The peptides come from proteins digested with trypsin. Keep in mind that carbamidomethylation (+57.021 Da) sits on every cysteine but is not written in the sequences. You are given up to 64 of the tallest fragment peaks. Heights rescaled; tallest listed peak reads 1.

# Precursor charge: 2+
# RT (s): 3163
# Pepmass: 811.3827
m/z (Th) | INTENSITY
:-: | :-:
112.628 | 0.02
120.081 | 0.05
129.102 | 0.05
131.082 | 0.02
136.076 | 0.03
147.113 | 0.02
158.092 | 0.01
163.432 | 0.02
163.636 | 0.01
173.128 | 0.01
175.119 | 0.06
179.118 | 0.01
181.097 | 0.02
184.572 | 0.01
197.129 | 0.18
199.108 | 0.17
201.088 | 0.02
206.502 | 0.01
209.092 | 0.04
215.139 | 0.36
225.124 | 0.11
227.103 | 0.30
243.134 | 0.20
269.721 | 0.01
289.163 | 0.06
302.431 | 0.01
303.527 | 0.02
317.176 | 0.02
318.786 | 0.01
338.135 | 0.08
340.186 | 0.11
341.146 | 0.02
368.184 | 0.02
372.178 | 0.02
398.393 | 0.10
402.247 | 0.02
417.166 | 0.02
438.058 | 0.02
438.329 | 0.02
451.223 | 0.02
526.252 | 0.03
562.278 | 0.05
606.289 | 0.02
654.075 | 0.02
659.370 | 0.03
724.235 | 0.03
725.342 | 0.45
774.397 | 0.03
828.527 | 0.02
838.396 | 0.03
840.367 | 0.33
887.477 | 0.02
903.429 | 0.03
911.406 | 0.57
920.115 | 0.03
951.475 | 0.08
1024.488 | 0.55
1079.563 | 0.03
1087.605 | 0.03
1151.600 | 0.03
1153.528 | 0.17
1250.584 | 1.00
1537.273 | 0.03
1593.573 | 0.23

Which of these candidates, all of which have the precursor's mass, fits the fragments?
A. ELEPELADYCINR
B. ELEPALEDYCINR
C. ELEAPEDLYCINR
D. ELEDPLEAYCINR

It is A, ELEPELADYCINR.

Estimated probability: 99%
Fragment matches: {"immonium Y": 136.076, "y1-NH3+": 158.092, "y1+": 175.119, "internal EP-CO": 199.108, "internal EP-H2O": 209.092, "a2+": 215.139, "b2-H2O+": 225.124, "internal EP": 227.103, "b2+": 243.134, "y2+": 289.163, "internal LEP": 340.186, "b3+": 372.178, "y3+": 402.247, "b4-H2O+": 451.223, "internal PELAD": 526.252, "y4+": 562.278, "y5+": 725.342, "y6+": 840.367, "y7+": 911.406, "y8+": 1024.488, "y9+": 1153.528, "y10+": 1250.584}